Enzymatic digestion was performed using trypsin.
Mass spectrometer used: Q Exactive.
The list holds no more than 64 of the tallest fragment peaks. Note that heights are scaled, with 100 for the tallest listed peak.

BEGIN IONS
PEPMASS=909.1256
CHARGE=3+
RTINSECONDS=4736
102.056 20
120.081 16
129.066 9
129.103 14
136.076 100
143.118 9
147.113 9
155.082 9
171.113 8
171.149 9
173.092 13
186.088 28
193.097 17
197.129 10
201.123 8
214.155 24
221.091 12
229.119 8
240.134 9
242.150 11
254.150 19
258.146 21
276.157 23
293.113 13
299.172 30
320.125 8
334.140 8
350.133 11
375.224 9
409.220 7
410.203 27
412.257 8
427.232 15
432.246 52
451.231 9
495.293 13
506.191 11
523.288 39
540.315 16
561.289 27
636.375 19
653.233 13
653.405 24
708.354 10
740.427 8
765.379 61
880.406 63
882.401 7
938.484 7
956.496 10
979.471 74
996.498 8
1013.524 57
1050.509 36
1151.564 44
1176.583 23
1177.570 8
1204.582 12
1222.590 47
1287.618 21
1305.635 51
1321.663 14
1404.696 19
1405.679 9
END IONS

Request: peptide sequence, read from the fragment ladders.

The neutral mass of the precursor (m/z 909.1256, 3+) is 2724.355 Da.

y series read C-terminus first; origin at water plus a proton (19.018):
y1 147.113: +128.095 = K
y2 276.157: +129.044 = E
y3 375.224: +99.067 = V
y4 432.246: +57.022 = G
y5 561.289: +129.043 = E
y6 708.354: +147.065 = F
y7 765.379: +57.025 = G
y8 880.406: +115.027 = D
y9 979.471: +99.065 = V
y10 1050.509: +71.038 = A
y11 1151.564: +101.055 = T
y12 1222.590: +71.026 = A
y13 1321.663: +99.073 = V
Remaining mass between the last y ion and MH+: 1403.70 = a gap (residues unknown)

b series (read from the N-terminus; start 1.007, a proton):
b2 242.150: +241.143 = a mass that would fit L/I + Q
b3 299.172: +57.022 = G
b4 427.232: +128.060 = Q
b5 540.315: +113.083 = L/I
b6 653.405: +113.090 = L/I
b7 740.427: +87.022 = S
b9 956.496: +216.069 = a mass that would fit D + T, or E + S
b10 1013.524: +57.028 = G
b11 1176.583: +163.059 = Y
b12 1305.635: +129.052 = E
b13 1404.696: +99.061 = V

Partial sequence: [gap 241.143]GQLLS[gap 216.069]GYEVVATAVDGFEGVEK. Each L may be isoleucine.

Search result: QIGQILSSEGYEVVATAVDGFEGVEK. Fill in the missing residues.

241.143 = QI (calculated 241.143)
216.069 = SE (calculated 216.075)
Its calculated mass is 2724.349 Da, and the precursor gives 2724.355.

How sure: confident
Identified fragments:
102.056 imm. E
120.081 imm. F
129.103 y1-H2O
136.076 imm. Y
143.118 internal-IG-CO
147.113 y1
155.082 internal-AT-H2O
171.113 internal-IG
173.092 internal-AT
186.088 internal-GQ
193.097 internal-GY-CO
201.123 internal-LS
214.155 a2
221.091 internal-GY
229.119 internal-EV
242.150 b2
258.146 y2-H2O
276.157 y2
293.113 internal-YE
299.172 b3
320.125 internal-DGF
334.140 internal-GFE
350.133 internal-EGY
375.224 y3
409.220 b4-H2O
410.203 b4-NH3
412.257 internal-IGQI
427.232 b4
432.246 y4
523.288 b5-NH3
540.315 b5
561.289 y5
636.375 b6-NH3
653.405 b6
708.354 y6
740.427 b7
765.379 y7
880.406 y8
938.484 b9-H2O
956.496 b9
979.471 y9
996.498 b10-NH3
1013.524 b10
1050.509 y10
1151.564 y11
1176.583 b11
1204.582 y12-H2O
1222.590 y12
1287.618 b12-H2O
1305.635 b12
1321.663 y13
1404.696 b13